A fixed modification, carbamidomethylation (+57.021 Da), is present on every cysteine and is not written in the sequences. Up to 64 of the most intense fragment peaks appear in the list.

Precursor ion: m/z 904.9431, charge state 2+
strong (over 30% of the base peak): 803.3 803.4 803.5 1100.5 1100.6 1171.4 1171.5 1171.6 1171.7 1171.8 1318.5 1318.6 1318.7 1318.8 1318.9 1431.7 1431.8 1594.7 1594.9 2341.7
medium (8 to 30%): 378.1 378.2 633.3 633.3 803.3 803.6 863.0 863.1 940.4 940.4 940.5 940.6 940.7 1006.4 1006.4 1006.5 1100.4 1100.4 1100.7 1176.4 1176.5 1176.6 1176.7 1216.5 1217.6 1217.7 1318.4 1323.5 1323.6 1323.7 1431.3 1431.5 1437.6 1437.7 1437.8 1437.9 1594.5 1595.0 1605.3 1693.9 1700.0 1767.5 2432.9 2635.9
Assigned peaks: y6 (633.3), y8 (803.4), y9 (940.6), y10 (1100.5), y11 (1171.6), y12 (1318.7), y13 (1431.7), y14 (1594.9), y15 (1693.9), b3 (378.1), b8 (1006.4), b10 (1176.6), b11 (1323.6), b12 (1437.7)
First choice: DVYIFACHGLFNGPAK 0.99
Calculated mass: 1807.8716 Da
Precursor error: +0.0 ppm
Intensity explained: 29%
Residues the ladder does not order: G9-L10, G13-K16

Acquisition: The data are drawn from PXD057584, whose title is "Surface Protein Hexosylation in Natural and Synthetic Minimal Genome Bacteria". Organisms in this study: Mycoplasmoides genitalium G37 and Mycoplasma mycoides subsp. capri str. GM12. Recorded for this sample: strain: JCVI-Syn3A; material: membrane-enriched cell fraction; genotype: synthetic minimal genome; medium: SP4 medium with 3 mg/mL maltose; time: stationary phase; extract: trypsin/Lys-C digest, C18 cleanup. Cleavage enzyme: trypsin. Spectra from LTQ Orbitrap Velos Pro. The fragment scans are low resolution (about ±0.5 m/z).